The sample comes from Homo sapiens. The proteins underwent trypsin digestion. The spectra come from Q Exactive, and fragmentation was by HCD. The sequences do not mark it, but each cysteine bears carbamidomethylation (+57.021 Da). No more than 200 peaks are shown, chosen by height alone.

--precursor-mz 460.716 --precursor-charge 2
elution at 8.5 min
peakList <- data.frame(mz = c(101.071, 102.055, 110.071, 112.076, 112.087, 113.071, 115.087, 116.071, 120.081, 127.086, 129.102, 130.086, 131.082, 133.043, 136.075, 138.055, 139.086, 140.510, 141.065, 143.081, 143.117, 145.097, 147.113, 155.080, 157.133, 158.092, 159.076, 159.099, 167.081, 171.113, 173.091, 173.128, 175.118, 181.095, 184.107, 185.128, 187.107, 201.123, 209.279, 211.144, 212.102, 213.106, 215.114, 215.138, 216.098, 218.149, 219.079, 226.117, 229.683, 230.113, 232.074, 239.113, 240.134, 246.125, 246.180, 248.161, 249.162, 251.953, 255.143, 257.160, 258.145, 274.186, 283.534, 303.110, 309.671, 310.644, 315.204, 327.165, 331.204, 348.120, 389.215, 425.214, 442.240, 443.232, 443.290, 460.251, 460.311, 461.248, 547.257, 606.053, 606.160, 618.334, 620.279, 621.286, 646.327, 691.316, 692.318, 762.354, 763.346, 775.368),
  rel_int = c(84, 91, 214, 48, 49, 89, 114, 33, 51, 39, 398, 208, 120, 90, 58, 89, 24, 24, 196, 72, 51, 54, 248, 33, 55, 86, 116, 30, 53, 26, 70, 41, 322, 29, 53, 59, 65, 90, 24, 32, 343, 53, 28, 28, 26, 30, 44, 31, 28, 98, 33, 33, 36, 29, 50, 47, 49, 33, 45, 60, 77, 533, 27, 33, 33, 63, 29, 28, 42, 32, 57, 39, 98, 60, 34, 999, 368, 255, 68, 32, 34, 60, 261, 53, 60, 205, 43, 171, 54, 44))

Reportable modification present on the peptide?
The answer is no.

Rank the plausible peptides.
- GTAACADVR (prob. 0.99)

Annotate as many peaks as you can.
ion	m/z
immonium R-NH3	112.087
AA-CO internal	115.087
a(2)	131.082
immonium C(cam)	133.043
b(2)-H2O	141.065
AA internal	143.081
TA-CO internal	145.097
TA-H2O internal	155.080
y(1)-NH3	158.092
b(2)	159.076
TA internal	173.091
y(1)	175.118
b(3)-H2O	212.102
b(3)-H2O iso1	213.106
b(3)	230.113
AC internal	232.074
y(2)-NH3	257.160
y(2)	274.186
AAC internal	303.110
y(5) 2+	310.644
y(3)	389.215
y(4)-H2O	442.240
y(5)	620.279
y(5) iso1	621.286
y(6)	691.316
y(6) iso1	692.318
y(7)	762.354

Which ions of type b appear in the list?
b2 and b3.

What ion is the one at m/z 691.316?
Ion y(6) is the peak at m/z 691.316: the last 6 residues (ACADVR), charge 1+.